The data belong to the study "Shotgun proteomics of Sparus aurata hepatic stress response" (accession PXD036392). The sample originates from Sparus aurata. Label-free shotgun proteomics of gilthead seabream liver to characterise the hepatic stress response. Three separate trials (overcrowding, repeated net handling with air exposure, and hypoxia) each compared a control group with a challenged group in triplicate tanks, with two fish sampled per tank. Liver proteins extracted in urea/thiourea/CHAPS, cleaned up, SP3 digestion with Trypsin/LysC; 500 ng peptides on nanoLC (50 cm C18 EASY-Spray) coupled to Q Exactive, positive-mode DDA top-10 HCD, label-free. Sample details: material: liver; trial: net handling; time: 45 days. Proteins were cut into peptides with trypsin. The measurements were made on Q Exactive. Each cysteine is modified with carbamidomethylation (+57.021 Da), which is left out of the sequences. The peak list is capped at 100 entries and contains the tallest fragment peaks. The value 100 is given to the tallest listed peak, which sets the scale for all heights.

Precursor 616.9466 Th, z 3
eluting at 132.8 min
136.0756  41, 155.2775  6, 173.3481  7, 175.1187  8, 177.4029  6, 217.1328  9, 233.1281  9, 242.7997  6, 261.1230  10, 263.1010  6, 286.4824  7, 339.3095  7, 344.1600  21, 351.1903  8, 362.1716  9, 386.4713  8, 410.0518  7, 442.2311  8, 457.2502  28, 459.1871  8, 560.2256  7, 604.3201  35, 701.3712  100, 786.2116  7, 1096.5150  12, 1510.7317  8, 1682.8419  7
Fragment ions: 175.1187 y(1) +R | 457.2502 y(5) | 604.3201 y(6) +F | 701.3712 y(7) +P | 351.1903 y(7)++ | 1096.5150 y(10) +TYM | 233.1281 internal-PY-CO | 261.1230 internal-PY | 263.1010 internal-FD | 344.1600 internal-PYT-H2O | 362.1716 internal-PYT | 136.0756 Y immonium
Possible peptides:
1) ETFDPYTYMPFGAGPR (90%)
Precursor mass error: -0.5 ppm | Bond coverage: 5 of 15 | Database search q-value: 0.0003 | Precursor neutral mass: 1847.818 Da